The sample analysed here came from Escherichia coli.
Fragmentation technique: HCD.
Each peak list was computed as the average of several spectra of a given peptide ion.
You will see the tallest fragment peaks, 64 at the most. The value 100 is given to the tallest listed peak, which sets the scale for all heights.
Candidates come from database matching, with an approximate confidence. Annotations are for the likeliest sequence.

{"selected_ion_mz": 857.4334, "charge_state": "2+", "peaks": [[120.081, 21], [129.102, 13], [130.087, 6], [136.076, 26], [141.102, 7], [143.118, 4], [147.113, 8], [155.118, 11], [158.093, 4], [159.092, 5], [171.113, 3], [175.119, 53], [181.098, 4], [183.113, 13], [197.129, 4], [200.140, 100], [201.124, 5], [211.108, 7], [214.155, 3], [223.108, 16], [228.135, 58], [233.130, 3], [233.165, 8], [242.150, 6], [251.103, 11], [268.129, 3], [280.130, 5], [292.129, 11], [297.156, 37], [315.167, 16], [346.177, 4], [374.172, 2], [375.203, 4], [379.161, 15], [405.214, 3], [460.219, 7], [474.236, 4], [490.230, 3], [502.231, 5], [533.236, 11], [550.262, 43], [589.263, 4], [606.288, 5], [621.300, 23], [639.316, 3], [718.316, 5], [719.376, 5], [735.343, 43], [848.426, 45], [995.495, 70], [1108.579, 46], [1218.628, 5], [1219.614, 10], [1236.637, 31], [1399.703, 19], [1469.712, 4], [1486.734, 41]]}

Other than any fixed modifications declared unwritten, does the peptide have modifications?
No reportable modification.

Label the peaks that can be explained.
175.12: y(1) +R | 550.26: y(4) +PYD | 621.30: y(5) +A | 735.34: y(6) +N | 848.43: y(7) +I | 995.50: y(8) +F | 1108.58: y(9) +L | 1236.64: y(10) +Q | 1399.70: y(11) +Y | 1486.73: y(12) +S | 228.14: b(2) +NI | 315.17: b(3) +S | 606.29: b(5) +YQ | 719.38: b(6) +L | 158.09: y(1)-NH3 | 533.24: y(4)-NH3 | 718.32: y(6)-NH3 | 1218.63: y(10)-H2O | 1219.61: y(10)-NH3 | 1469.71: y(12)-NH3 | 211.11: b(2)-NH3 | 297.16: b(3)-H2O | 460.22: b(4)-H2O | 589.26: b(5)-NH3 | 200.14: a(2) | 183.11: internal IS-H2O | 201.12: internal IS | 214.16: internal QL-CO | 223.11: internal SY-CO | 242.15: internal QL | 251.10: internal SY | 292.13: internal YQ | 375.20: internal FIN | 379.16: internal SYQ | 405.21: internal YQL | 120.08: F immonium | 136.08: Y immonium

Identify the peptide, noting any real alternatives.
1) NISYQLFINAPYDR (99%)

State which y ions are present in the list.
y1, y4, y5, y6, y7, y8, y9, y10, y11 and y12.

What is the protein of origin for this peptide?
Intermembrane transport protein PqiB (pqiB, P43671), residues 197 to 210.

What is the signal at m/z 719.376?
m/z 719.376, ion b(6), the first 6 residues (NISYQL), charge 1+.